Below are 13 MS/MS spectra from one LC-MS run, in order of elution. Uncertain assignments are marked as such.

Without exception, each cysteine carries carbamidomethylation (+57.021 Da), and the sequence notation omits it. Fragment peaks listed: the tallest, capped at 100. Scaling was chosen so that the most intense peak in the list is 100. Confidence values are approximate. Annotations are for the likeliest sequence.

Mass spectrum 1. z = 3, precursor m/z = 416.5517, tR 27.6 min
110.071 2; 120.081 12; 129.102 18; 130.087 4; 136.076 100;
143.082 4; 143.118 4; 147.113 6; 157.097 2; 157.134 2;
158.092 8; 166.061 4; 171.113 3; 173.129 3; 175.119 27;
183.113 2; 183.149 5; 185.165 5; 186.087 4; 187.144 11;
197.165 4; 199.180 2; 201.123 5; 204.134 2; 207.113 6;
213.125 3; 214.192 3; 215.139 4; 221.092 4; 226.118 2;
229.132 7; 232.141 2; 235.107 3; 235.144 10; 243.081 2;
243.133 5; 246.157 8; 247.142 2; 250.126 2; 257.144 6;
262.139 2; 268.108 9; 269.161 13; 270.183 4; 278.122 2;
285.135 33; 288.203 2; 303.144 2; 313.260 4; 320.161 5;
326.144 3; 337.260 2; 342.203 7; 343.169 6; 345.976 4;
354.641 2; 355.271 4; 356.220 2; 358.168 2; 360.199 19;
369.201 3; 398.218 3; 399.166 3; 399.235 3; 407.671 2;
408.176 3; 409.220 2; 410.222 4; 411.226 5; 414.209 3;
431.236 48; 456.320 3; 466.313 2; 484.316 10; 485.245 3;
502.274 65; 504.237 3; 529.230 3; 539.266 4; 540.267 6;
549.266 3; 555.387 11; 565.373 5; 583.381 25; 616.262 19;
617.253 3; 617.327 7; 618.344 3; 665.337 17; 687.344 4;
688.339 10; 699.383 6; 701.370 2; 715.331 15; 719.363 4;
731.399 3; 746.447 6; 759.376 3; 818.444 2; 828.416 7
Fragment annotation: 110.071 [imm H] | 136.076 [imm Y] | 158.092 [y1-NH3] | 175.119 [y1] | 235.144 [a2] | 270.183 [internal GVI] | 320.161 [b3] | 358.168 [y6++] | 369.201 [y3] | 529.230 [y4] | 616.262 [y5] | 715.331 [y6] | 828.416 [y7]
Proposed peptides: {"VYGVIVSCGHR at M+1": "very likely, 90%"}

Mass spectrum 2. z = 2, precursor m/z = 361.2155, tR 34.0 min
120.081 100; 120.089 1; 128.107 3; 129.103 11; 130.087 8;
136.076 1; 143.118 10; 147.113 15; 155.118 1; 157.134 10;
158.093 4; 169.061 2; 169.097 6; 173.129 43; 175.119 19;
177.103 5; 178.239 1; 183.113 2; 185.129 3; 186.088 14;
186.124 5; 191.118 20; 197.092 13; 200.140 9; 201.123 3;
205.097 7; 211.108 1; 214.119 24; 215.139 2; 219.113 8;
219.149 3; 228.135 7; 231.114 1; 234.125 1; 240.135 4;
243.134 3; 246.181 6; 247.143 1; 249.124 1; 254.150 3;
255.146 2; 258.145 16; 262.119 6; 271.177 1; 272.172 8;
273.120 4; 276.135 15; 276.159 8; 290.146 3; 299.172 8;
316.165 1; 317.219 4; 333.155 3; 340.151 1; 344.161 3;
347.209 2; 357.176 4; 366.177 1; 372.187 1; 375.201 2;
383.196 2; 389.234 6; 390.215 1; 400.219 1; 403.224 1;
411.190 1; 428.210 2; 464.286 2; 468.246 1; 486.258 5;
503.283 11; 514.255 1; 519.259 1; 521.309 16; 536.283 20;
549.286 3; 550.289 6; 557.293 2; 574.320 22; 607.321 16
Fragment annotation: 120.081 [imm F] | 129.103 [y1-H2O] | 130.087 [y1-NH3] | 147.113 [y1] | 173.129 [a2] | 183.113 [b2-H2O] | 201.123 [b2] | 240.135 [b3-H2O] | 246.181 [y2] | 258.145 [b3] | 276.135 [internal GFA] | 317.219 [y3] | 375.201 [internal GFAV] | 464.286 [y4] | 521.309 [y5]
Proposed peptides: {"SIGFAVK": "very likely, 95%"}

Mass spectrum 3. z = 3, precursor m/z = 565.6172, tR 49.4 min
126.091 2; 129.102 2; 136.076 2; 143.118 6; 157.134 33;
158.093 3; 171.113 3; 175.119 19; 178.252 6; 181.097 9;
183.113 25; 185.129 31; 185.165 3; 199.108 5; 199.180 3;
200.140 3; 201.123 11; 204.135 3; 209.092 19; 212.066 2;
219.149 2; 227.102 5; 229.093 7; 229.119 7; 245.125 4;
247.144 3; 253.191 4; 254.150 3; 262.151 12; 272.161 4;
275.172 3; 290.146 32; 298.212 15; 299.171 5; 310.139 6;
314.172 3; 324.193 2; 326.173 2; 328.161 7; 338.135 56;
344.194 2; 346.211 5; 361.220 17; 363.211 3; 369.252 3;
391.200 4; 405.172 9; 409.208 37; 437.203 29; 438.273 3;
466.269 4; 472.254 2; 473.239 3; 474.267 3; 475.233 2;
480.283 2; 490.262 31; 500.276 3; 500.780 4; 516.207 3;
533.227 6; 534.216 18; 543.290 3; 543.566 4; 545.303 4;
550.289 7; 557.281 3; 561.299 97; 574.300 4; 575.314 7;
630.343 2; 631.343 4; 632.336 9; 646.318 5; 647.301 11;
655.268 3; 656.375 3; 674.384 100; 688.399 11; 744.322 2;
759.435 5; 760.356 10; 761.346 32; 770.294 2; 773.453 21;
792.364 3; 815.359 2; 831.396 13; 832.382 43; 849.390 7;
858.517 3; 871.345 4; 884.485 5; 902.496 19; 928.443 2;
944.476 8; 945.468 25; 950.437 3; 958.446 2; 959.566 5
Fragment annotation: 129.102 [y1-H2O] | 204.135 [y2] | 212.066 [b2-NH3] | 229.093 [b2] | 275.172 [y3] | 328.161 [b3] | 346.211 [y4] | 474.267 [y5] | 475.233 [b4] | 545.303 [y6] | 574.300 [b5] | 632.336 [y7] | 792.364 [y8] | 849.390 [y9] | 950.437 [y10]
Proposed peptides: {"NNVFVVATGCSAQAAGK at M+1": "very likely, 90%"}

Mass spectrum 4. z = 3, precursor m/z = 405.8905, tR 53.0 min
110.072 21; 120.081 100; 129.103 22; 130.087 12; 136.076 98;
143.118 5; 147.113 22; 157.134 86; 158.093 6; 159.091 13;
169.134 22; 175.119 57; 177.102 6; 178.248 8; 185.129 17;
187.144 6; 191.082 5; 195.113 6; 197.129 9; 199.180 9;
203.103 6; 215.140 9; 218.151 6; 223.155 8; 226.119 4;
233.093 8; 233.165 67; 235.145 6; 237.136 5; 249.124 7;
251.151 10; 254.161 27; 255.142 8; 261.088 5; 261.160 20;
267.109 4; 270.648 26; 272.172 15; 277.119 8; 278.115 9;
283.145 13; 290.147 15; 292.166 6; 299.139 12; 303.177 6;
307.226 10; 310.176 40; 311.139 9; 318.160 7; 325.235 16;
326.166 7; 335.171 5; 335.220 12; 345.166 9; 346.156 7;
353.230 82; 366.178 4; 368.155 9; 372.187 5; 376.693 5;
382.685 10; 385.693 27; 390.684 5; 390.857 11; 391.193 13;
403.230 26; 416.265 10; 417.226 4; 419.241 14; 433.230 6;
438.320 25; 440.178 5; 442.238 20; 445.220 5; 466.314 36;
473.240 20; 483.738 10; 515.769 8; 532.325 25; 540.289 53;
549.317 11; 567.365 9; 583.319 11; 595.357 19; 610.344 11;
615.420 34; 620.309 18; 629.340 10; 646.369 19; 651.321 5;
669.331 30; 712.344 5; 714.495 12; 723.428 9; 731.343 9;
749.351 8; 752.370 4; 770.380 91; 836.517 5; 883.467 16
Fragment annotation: 110.072 [imm H] | 120.081 [imm F] | 157.134 [a2] | 158.093 [y1-NH3] | 175.119 [y1] | 185.129 [b2] | 270.648 [y4++] | 290.147 [y2] | 326.166 [y5-H2O++] | 335.171 [y5++] | 366.178 [internal HLD] | 368.155 [internal TEH] | 385.693 [y6++] | 403.230 [y3] | 433.230 [y7-H2O++] | 442.238 [y7++] | 515.769 [y8++] | 540.289 [y4] | 651.321 [y5-H2O] | 669.331 [y5] | 752.370 [y6-H2O] | 770.380 [y6] | 883.467 [y7]
Proposed peptides: {"ALFLTEHLDR at M+1": "near certain, 99%"}

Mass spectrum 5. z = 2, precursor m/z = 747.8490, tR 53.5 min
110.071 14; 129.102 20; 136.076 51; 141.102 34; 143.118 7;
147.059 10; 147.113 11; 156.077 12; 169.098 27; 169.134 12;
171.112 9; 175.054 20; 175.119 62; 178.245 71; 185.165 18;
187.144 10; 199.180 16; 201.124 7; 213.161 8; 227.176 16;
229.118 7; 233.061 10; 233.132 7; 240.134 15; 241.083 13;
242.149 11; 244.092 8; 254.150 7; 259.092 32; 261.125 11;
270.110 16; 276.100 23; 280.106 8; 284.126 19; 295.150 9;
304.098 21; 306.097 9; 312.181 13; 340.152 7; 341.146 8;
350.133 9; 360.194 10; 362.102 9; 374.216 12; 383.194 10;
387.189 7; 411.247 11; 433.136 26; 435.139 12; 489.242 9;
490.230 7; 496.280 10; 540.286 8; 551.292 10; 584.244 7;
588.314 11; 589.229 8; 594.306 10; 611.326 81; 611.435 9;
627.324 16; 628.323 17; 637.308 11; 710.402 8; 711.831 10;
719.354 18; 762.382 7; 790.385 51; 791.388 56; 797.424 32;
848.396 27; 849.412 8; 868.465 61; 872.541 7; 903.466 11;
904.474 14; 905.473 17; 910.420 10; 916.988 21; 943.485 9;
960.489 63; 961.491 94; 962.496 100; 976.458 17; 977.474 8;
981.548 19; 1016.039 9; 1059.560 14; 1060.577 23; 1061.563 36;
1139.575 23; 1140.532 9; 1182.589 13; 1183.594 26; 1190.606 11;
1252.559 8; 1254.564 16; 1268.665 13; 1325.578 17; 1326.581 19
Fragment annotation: 136.076 [imm Y] | 141.102 [a2] | 169.098 [b2] | 175.119 [y1] | 240.134 [b3] | 374.216 [y3] | 489.242 [y4] | 588.314 [y5] | 711.831 [y12++] | 719.354 [y6] | 848.396 [y7] | 976.458 [y8] | 1254.564 [y10] | 1325.578 [y11] | 1326.581 [y11 isotope]
Proposed peptides: {"APADYQEMVDQAR at M+1": "very likely, 90%"}

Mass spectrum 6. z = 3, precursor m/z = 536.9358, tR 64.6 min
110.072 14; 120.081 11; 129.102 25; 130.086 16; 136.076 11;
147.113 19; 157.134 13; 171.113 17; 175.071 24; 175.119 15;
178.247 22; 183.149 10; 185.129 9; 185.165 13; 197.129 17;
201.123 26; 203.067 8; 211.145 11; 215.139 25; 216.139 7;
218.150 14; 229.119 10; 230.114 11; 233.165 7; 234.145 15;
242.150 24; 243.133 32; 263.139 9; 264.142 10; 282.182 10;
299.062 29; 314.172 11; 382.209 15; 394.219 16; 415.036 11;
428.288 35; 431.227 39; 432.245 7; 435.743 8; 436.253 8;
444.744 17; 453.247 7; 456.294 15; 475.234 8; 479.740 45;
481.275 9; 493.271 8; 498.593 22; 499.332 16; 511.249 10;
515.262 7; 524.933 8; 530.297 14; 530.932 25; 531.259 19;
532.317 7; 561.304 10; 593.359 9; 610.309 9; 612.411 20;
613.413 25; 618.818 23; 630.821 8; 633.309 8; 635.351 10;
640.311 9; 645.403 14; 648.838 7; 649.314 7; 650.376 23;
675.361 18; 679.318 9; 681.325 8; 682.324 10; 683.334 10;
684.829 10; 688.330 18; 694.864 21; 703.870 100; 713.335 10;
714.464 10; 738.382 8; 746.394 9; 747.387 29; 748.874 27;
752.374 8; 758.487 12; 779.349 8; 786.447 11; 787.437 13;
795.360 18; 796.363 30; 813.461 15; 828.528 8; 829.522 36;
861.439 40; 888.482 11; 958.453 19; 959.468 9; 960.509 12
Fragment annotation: 129.102 [y1-H2O] | 130.086 [y1-NH3] | 147.113 [y1] | 175.071 [a2] | 203.067 [b2] | 234.145 [y2] | 498.593 [y14+++] | 530.932 [precursor-H2O+++] | 531.259 [precursor-NH3+++] | 610.309 [y11-NH3++] | 618.818 [y11++] | 675.361 [y12++] | 688.330 [b13++] | 694.864 [y13-H2O++] | 703.870 [y13++] | 738.382 [y14-H2O++] | 747.387 [y14++] | 786.447 [y7]
Proposed peptides: {"DSGLDVVVGLRPESK plus a calcium ion in place of two protons (+37.947 Da), site not determined": "very likely, 90%"}

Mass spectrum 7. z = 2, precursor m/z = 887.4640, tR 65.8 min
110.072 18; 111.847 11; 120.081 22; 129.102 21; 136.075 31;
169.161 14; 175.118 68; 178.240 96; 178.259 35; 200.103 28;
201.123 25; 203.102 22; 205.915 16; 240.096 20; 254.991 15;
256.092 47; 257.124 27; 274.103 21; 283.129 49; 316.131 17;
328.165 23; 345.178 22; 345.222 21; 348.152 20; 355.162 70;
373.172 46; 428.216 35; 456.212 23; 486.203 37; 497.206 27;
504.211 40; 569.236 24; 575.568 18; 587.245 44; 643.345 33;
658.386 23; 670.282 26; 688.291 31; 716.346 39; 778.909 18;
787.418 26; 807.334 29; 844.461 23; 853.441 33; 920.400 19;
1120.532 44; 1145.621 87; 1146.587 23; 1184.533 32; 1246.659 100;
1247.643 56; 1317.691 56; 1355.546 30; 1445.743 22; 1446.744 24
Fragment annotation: 175.118 [y1] | 200.103 [b2] | 328.165 [b3] | 345.222 [y3] | 456.212 [b4] | 658.386 [y6] | 778.909 [y15-NH3++] | 787.418 [y7] | 1145.621 [y11] | 1246.659 [y12] | 1317.691 [y13] | 1445.743 [y14] | 1446.744 [y14 isotope]
Proposed peptides: {"AQQQATGSTIEELAAVR at M+1": "near certain, 99%"}

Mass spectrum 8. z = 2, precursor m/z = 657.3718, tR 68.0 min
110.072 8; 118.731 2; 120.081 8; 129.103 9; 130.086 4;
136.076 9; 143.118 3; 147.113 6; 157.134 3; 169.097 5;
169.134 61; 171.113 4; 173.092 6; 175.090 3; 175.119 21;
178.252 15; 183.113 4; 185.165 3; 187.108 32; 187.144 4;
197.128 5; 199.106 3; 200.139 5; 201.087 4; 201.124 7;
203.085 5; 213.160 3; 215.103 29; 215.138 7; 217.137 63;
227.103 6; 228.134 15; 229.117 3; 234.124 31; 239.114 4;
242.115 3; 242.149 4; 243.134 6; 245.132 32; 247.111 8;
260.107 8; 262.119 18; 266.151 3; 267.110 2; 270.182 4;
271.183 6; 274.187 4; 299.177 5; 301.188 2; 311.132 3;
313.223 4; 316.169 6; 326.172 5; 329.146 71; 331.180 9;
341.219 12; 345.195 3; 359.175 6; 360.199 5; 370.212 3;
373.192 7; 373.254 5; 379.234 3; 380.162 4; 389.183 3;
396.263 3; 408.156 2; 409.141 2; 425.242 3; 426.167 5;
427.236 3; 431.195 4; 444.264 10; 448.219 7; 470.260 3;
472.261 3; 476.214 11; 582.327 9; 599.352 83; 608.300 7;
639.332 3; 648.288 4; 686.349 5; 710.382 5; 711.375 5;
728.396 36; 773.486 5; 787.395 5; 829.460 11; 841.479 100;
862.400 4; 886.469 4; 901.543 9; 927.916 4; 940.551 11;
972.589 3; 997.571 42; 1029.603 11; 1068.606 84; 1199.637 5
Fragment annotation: 175.090 [internal MA-CO] | 175.119 [y1] | 185.165 [internal VL-CO] | 199.106 [internal EP-CO] | 201.124 [internal EV-CO] | 203.085 [internal MA] | 213.160 [internal VL] | 215.138 [internal LE-CO] | 217.137 [a2] | 227.103 [internal EP] | 228.134 [internal AGV] | 229.117 [internal EV] | 243.134 [internal LE] | 245.132 [b2] | 260.107 [internal MAG] | 270.182 [internal GVL] | 274.187 [y2] | 316.169 [b3] | 326.172 [internal PEV] | 341.219 [internal AGVL] | 345.195 [a4] | 359.175 [internal MAGV] | 373.192 [b4] | 373.254 [y3] | 425.242 [internal PEVV] | 444.264 [a5] | 472.261 [b5] | 582.327 [y5-NH3] | 599.352 [y5] | 710.382 [y6-H2O] | 711.375 [y6-NH3] | 728.396 [y6] | 841.479 [y7] | 940.551 [y8] | 997.571 [y9] | 1068.606 [y10] | 1199.637 [y11]
Proposed peptides: {"LMAGVLEPEVVR at M+1": "near certain, 99%"}

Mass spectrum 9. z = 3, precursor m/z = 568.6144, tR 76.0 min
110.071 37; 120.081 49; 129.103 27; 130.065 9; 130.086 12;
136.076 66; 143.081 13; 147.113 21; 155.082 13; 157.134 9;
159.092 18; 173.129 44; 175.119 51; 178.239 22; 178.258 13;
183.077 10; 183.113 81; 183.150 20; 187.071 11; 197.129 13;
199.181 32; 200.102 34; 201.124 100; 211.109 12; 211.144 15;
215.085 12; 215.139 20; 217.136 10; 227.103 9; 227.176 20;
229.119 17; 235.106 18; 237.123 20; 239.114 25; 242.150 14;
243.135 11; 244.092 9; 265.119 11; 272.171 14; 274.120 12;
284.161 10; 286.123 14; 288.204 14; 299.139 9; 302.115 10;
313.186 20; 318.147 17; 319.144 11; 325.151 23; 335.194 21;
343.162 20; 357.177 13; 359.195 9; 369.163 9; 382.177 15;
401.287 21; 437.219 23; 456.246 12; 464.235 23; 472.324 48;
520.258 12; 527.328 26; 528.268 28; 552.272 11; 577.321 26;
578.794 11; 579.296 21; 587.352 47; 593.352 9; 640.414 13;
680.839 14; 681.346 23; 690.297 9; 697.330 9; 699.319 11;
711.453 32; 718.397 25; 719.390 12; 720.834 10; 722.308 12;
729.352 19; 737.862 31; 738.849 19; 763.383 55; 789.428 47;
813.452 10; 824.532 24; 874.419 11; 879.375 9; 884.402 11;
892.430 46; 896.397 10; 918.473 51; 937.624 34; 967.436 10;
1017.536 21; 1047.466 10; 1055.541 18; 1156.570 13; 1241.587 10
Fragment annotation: 110.071 [imm H] | 120.081 [imm F] | 175.119 [y1] | 201.124 [a2] | 211.109 [b2-H2O] | 229.119 [b2] | 288.204 [y2] | 325.151 [b3-H2O] | 343.162 [b3] | 382.177 [b4-H2O] | 401.287 [y3] | 472.324 [y4] | 528.268 [y9++] | 578.794 [y10++] | 579.296 [y10++ isotope] | 587.352 [y5] | 680.839 [y12++] | 681.346 [y12++ isotope] | 699.319 [b13-H2O++] | 718.397 [y6] | 729.352 [y13-NH3++] | 737.862 [y13++] | 789.428 [y7] | 896.397 [b8-H2O] | 918.473 [y8] | 967.436 [b9-H2O] | 1055.541 [y9] | 1156.570 [y10]
Proposed peptides: {"EVNGFTHEAMDALIR at M+1": "near certain, 99%"}

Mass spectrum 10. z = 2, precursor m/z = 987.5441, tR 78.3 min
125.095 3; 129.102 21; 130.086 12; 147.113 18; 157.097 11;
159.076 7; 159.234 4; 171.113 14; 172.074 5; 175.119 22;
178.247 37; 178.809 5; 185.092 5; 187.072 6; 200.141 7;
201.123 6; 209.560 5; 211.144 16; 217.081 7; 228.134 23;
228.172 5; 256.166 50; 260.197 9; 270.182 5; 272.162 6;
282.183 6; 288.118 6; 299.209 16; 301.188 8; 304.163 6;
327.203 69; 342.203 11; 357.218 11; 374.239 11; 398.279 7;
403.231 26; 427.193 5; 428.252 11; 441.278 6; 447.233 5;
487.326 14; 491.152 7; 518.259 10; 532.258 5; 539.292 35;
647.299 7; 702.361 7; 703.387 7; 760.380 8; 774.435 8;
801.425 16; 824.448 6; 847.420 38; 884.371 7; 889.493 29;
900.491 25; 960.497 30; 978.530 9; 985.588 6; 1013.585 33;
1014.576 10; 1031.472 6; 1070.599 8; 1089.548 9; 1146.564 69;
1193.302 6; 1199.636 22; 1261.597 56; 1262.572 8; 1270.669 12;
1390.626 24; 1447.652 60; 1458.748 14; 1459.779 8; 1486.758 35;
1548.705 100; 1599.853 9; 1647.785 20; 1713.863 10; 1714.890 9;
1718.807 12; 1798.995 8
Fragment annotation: 129.102 [y1-H2O] | 130.086 [y1-NH3] | 147.113 [y1] | 171.113 [b2] | 260.197 [y2] | 270.182 [internal VLG] | 288.118 [internal EAS] | 357.218 [y3-NH3] | 374.239 [y3] | 487.326 [y4] | 539.292 [b5] | 702.361 [b6] | 703.387 [y6] | 774.435 [y7] | 801.425 [b7] | 900.491 [b8] | 960.497 [y9] | 978.530 [precursor-NH3++] | 985.588 [a9] | 1013.585 [b9] | 1070.599 [b10] | 1199.636 [b11] | 1270.669 [b12] | 1486.758 [b14] | 1599.853 [b15] | 1713.863 [b16]
Proposed peptides: {"AVRPDYVVLGEASELNLK at M+1": "near certain, 99%"}

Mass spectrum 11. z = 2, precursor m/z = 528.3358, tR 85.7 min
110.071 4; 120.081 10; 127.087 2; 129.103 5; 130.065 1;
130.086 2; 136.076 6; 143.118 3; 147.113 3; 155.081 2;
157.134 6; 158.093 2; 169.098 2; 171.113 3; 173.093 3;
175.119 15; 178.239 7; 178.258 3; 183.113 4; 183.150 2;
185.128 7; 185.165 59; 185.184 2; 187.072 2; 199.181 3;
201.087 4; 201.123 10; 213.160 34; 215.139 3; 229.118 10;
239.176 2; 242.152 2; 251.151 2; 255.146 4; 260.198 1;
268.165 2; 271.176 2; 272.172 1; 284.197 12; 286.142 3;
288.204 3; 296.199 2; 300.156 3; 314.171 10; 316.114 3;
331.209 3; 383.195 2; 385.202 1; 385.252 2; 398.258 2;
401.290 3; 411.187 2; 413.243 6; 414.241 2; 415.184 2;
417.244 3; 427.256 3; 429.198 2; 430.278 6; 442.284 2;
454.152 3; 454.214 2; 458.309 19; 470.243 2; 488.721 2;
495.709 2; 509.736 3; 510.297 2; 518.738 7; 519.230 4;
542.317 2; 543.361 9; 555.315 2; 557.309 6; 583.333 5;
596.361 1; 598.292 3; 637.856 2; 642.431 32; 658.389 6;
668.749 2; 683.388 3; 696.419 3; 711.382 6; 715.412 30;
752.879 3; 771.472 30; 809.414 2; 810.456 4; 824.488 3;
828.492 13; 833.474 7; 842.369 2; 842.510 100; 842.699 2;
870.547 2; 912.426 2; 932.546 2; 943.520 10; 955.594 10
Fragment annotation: 143.118 [internal GL-CO] | 157.134 [internal LA-CO] | 158.093 [y1-NH3] | 171.113 [internal GL] | 173.093 [internal AE-CO] | 175.119 [y1] | 185.128 [internal LA] | 185.165 [a2] | 201.087 [internal AE] | 213.160 [b2] | 242.152 [internal LAG] | 271.176 [y2-NH3] | 284.197 [b3] | 288.204 [y2] | 314.171 [internal LAE] | 401.290 [y3] | 413.243 [b4] | 427.256 [internal LAEL] | 458.309 [y4] | 642.431 [y6] | 771.472 [y7] | 842.510 [y8] | 955.594 [y9]
Proposed peptides: {"VLAELAGLIR at M+1": "near certain, 99%"}

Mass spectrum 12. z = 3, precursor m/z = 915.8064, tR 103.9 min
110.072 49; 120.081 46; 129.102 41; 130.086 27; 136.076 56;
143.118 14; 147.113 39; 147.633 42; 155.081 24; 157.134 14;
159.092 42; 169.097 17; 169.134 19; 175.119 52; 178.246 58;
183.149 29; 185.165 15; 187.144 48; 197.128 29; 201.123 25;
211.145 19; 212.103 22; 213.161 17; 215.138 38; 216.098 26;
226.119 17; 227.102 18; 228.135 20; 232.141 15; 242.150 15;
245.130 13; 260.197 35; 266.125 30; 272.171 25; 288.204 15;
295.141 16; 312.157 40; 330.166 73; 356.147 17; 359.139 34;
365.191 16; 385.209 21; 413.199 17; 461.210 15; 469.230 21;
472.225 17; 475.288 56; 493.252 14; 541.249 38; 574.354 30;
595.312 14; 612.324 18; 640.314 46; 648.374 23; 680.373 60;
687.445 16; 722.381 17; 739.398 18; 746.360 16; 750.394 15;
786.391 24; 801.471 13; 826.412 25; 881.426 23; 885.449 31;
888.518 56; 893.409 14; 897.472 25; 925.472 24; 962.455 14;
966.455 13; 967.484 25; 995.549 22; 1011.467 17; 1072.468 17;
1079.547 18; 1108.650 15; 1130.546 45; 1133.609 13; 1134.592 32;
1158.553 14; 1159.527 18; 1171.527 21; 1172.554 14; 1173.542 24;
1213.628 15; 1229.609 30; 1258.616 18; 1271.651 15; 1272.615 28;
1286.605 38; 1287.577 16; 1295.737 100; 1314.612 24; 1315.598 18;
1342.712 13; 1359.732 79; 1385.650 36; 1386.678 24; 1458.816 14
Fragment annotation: 110.072 [imm H] | 120.081 [imm F] | 129.102 [y1-H2O] | 130.086 [y1-NH3] | 147.113 [y1] | 159.092 [imm W] | 187.144 [a2] | 197.128 [b2-H2O] | 212.103 [internal PGG] | 215.138 [b2] | 260.197 [y2] | 312.157 [b3-H2O] | 330.166 [b3] | 359.139 [internal PGGM(ox)] | 365.191 [internal HQV] | 461.210 [b4] | 472.225 [internal PGGM(ox)I] | 475.288 [y4] | 493.252 [internal QHQV] | 541.249 [internal FQHQ] | 574.354 [y5] | 648.374 [y13-CH4SO++] | 680.373 [y13++] | 687.445 [y6] | 746.360 [b6] | 801.471 [y7] | 888.518 [y8] | 893.409 [b7] | 1130.546 [a9] | 1133.609 [y20-H2O++] | 1158.553 [b9] | 1286.605 [b10] | 1295.737 [y13-CH4SO] | 1342.712 [y13-NH3] | 1359.732 [y13] | 1385.650 [b11] | 1458.816 [y14]
Proposed peptides: {"ITDMWVFQHQVPGGM(ox)ISNLVSQLK at M+1": "near certain, 98%"}

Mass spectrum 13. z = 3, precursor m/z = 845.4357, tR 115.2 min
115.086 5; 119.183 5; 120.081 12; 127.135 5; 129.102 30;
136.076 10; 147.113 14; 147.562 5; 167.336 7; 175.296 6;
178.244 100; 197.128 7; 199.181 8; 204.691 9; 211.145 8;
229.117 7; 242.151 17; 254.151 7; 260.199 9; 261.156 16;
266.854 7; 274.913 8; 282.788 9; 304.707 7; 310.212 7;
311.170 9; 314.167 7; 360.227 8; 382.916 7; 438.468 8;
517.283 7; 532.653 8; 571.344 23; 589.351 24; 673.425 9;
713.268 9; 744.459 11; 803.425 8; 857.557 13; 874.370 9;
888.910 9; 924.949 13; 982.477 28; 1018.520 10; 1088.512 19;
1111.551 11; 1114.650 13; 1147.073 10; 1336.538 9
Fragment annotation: 115.086 [a2] | 129.102 [y1-H2O] | 147.113 [y1] | 242.151 [b3] | 260.199 [y2] | 571.344 [y5] | 1018.520 [y19++] | 1111.551 [y21++] | 1147.073 [y22++]
Proposed peptides: {"AAVASVAAATQLNLVLMADDPDVLK with a calcium ion in place of two protons (+37.947 Da) (unlocalised)": "toss-up, 40%"}

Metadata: Species: Moorella thermoacetica ATCC 39073. The sample: strain: ATCC 39073. Digestion: trypsin. The instrument in this experiment was Orbitrap Fusion Lumos; ions were fragmented by HCD.